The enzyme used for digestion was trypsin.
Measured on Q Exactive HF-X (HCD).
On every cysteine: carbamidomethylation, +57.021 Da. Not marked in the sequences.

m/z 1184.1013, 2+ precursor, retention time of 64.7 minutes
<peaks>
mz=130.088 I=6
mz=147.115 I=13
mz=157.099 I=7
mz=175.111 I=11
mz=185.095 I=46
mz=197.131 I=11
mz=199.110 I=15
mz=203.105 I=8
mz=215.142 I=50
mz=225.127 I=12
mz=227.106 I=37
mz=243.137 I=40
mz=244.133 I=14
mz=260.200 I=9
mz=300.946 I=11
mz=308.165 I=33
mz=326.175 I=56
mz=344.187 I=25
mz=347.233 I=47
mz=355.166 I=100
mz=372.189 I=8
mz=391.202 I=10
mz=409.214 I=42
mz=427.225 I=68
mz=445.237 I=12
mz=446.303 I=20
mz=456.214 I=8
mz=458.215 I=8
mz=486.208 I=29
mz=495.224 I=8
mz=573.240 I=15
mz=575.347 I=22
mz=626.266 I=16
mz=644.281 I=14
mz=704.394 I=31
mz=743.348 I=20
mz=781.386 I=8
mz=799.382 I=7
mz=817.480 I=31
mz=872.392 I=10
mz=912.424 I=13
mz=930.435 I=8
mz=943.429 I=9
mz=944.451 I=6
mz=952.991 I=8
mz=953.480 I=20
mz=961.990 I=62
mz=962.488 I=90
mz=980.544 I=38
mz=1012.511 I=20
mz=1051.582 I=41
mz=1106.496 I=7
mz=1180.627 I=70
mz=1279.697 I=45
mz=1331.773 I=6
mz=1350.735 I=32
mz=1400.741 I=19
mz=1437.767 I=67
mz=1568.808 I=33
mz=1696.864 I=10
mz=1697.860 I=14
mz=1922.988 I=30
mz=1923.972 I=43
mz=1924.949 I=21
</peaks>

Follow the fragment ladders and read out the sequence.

The precursor is at m/z 1184.1013, its charge is 2+, and its neutral mass is 2366.188 Da.

For the y series, read from the C-terminus and start from water plus a proton (19.018):
y1 147.115: +128.097 = K
y2 260.200: +113.085 = L/I
y3 347.233: +87.033 = S
y4 446.303: +99.070 = V
y5 575.347: +129.044 = E
y6 704.394: +129.047 = E
y7 817.480: +113.086 = L/I
y8 980.544: +163.064 = Y
y9 1051.582: +71.038 = A
y10 1180.627: +129.045 = E
y11 1279.697: +99.070 = V
y12 1350.735: +71.038 = A
y13 1437.767: +87.032 = S
y14 1568.808: +131.041 = M
y15 1696.864: +128.056 = Q
What is left from the last y ion to MH+: 670.33 = a gap of unknown composition

Starting from a proton (1.007), the b series reads from the N-terminus:
b2 243.137: +242.130 = maybe E + L/I, or K + N; order not shown
b3 344.187: +101.050 = T
b4 445.237: +101.050 = T
b? 930.435: +485.198 = a gap of unknown composition

Between the cleavages of b 445.237 and y 1696.864, by the precursor mass: 226.10 = maybe E + P; order not shown

The steps fix <gap 242.130>TT<gap 226.10>QMSAVEAYLEEVSLK, where a mass stands for residues that they leave open. Any L could be I.

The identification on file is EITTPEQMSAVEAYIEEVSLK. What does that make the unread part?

242.130: EI, 242.127 by calculation
226.10: PE, 226.095 by calculation
The peptide's calculated mass is 2366.156 Da.

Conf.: 0.99
Assignments: y1-NH3+ (130.088); y1+ (147.115); internal TT-CO (175.111); internal TT-H2O (185.095); internal TP (199.110); internal TT (203.105); a2+ (215.142); b2-H2O+ (225.127); internal PE (227.106); b2+ (243.137); y2+ (260.200); b3-H2O+ (326.175); b3+ (344.187); y3+ (347.233); internal PEQ (355.166); b4-H2O+ (427.225); b4+ (445.237); y4+ (446.303); internal TPEQ (456.214); internal PEQM (486.208); internal PEQMS (573.240); y5+ (575.347); internal PEQMSA (644.281); y6+ (704.394); b7-H2O+ (781.386); y7+ (817.480); b8-H2O+ (912.424); b8+ (930.435); y17-H2O++ (952.991); y17-NH3++ (953.480); y17++ (961.990); y17++ M+1 (962.488); y8+ (980.544); y18++ (1012.511); y9+ (1051.582); y10+ (1180.627); y11+ (1279.697); y12+ (1350.735); y13+ (1437.767); y14+ (1568.808); y15+ (1696.864); y15+ M+1 (1697.860)